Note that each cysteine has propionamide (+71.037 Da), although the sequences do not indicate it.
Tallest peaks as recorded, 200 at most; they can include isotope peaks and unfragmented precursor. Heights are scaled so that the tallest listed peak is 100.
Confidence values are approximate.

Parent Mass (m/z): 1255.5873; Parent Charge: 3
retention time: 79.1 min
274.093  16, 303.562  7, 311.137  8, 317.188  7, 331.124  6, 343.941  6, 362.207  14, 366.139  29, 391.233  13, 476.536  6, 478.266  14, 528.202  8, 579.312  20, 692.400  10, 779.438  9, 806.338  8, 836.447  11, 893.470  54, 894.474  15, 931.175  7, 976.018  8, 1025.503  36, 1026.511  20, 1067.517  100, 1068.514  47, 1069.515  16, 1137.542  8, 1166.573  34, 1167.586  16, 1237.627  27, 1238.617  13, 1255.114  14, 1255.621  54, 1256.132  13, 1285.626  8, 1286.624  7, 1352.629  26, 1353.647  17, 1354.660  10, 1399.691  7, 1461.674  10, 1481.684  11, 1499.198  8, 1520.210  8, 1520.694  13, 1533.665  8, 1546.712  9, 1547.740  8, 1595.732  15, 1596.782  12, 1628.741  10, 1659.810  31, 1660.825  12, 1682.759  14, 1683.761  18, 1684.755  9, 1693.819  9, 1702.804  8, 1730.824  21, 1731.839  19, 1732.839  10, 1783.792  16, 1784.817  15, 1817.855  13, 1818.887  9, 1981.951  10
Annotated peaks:
311.137 internal YF
331.124 internal SNE
362.207 b3
391.233 y3
478.266 y4
579.312 y5
692.400 y6
779.438 y7
836.447 y8
893.470 y9
894.474 y9 M+1
1025.503 b9
1026.511 b9 M+1
1067.517 y10
1068.514 y10 M+1
1069.515 y10 M+2
1166.573 y11
1167.586 y11 M+1
1237.627 y12
1285.626 b11
1286.624 b11 M+1
1352.629 y13
1399.691 b13
1481.684 y14
1520.210 y29²⁺
1546.712 b14
1595.732 y15
1659.810 b15
1660.825 b15 M+1
1682.759 y16
1683.761 y16 M+1
1684.755 y16 M+2
1730.824 b16
1731.839 b16 M+1
1732.839 b16 M+2
1783.792 y17
1817.855 b17
Leading candidate: VVYFTDGSRPYGGFIASYTSNEDAVCGGSLTSFPK selected as M+1 (confidence 60%); else VVYFTDGSRPYGGFIASYTSN[Deamidated]EDAVCGGSLTSFPK (confidence 20%)
Deamidation and a 13C precursor both add about 1 Da.

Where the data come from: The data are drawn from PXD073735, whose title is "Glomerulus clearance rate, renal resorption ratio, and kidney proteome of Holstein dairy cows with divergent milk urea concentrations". Material from Bos taurus was analysed. Experimental condition: strain: German Holstein; material: kidney cortex and medulla; medium: total mixed ration, 15% crude protein. Enzyme: trypsin. The instrument in this experiment was Q Exactive HF.